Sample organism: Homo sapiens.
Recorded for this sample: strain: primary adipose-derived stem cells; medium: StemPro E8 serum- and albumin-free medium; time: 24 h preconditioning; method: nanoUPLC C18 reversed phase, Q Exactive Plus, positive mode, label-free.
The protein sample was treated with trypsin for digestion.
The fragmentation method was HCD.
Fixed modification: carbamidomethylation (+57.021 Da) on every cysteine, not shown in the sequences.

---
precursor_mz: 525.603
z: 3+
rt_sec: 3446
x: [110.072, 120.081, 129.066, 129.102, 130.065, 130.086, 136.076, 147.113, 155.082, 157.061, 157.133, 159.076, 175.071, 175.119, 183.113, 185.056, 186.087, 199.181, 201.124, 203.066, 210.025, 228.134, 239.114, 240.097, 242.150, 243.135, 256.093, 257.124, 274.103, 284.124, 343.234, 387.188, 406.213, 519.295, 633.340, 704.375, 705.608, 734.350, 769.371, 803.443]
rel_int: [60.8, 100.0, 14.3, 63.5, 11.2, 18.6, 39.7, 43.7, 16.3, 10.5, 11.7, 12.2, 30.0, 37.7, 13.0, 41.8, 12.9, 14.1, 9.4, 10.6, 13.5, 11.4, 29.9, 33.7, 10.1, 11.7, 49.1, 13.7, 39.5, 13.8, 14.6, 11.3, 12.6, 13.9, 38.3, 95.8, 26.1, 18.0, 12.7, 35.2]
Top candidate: DSAIQQQVANLQMK at M+1 - 85%
Mods: none
Chemical formula: C65H112N20O23S
Calculated monoisotopic mass: 1572.7930 Da
Explained intensity: 52%
Bond coverage: 9 of 13
Protein match: Cytoplasmic dynein 1 heavy chain 1 (DYNC1H1, Q14204)
Protein's organism: Homo sapiens
Neutral mass: 1573.787 Da (M+1 peak)
Labelled peaks:
y6 704.375
y1-H2O 129.102
b3-H2O 256.093
y1 147.113
b2-H2O 185.056
b3 274.103
y5 633.340
y7 803.443
a2 175.071
y1-NH3 130.086
y4 519.295
int. QQ 257.124
int. AN 186.087
y3 406.213
int. SA 159.076
int. QV 228.134
b4 387.188
b2 203.066
int. IQ 242.150